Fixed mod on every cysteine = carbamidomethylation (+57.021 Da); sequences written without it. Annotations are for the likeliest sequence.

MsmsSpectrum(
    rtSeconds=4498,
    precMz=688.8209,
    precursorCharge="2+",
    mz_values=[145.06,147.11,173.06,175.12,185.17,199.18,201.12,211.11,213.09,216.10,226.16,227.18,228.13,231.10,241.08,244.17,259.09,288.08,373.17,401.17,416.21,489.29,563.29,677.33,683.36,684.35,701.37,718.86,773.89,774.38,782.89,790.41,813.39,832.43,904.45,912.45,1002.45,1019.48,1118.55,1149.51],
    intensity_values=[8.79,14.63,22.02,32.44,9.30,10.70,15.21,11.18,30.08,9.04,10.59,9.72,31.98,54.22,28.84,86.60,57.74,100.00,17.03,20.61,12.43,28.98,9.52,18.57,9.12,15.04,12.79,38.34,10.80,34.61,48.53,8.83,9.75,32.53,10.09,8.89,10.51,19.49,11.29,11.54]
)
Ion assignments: 147.11 y1, 1002.45 y8, 1149.51 y9, 228.13 b2, 201.12 y2-NH3, 211.11 b2-NH3
Best hit: VQFYVDYEDAK
Chance of being right: 0.90
Formula: C64H89N13O21
Calculated monoisotopic mass: 1375.6296 Da
Precursor error: -1.7 ppm
Matched intensity: 10%
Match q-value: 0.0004
Precursor neutral mass: 1375.627 Da
Residues whose order the peaks leave open: V1-Q2, Y4-A10

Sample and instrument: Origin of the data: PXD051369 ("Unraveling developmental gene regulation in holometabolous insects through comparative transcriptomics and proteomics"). Biological source: Bombyx mori. Protein digestion was performed with trypsin. Spectra from Orbitrap Exploris 480, fragmentation method HCD.